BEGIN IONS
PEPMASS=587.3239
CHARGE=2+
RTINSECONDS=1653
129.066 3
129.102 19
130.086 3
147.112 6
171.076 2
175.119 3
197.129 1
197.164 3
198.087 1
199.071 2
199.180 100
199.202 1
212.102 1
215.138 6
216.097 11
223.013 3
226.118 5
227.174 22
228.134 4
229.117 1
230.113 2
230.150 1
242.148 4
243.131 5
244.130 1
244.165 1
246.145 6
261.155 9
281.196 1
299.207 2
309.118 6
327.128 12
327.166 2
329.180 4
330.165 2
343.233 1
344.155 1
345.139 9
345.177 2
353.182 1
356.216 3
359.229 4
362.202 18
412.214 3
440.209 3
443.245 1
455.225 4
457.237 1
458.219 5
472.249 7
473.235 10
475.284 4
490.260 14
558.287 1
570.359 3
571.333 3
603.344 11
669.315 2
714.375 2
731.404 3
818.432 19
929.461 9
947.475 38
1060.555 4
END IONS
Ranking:
1. LIESQIQTNK: very strong
Mods: none
Formula: C50H88N14O18
Matched intensity: 83%
Bonds covered: 9 of 9
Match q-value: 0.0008
Organism: Mus musculus
Stretches of unproven order: none
Ion assignments:
ion	m/z
y1-H2O	129.10
y1-NH3	130.09
y1	147.11
internal SQ-H2O	198.09
a2	199.18
internal QT-H2O	212.10
internal IE-CO	215.14
internal SQ	216.10
b2	227.17
internal QT	230.11
internal QI	242.15
internal IE	243.13
y2-NH3	244.13
y2	261.16
internal ESQ-H2O	327.13
internal SQI	329.18
internal IES	330.17
internal QTN	344.16
internal ESQ	345.14
y3-NH3	345.18
b3	356.22
y3	362.20
b4	443.25
internal SQIQ	457.24
internal IESQ	458.22
y4-H2O	472.25
y4-NH3	473.24
y4	490.26
y5	603.34
y6-NH3	714.38
y6	731.40
y7	818.43
y8-H2O	929.46
y8	947.48
y9	1060.56

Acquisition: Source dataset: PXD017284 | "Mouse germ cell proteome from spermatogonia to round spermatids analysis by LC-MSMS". Sampled organism(s): Mus musculus. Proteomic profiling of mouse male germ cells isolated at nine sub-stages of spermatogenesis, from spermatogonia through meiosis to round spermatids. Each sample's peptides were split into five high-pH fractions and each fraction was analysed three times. Recorded for this sample: material: male germ cells; fraction: fraction 2. Digestion: trypsin. The peptide ions were fragmented by HCD; the mass spectrometer was Q Exactive HF.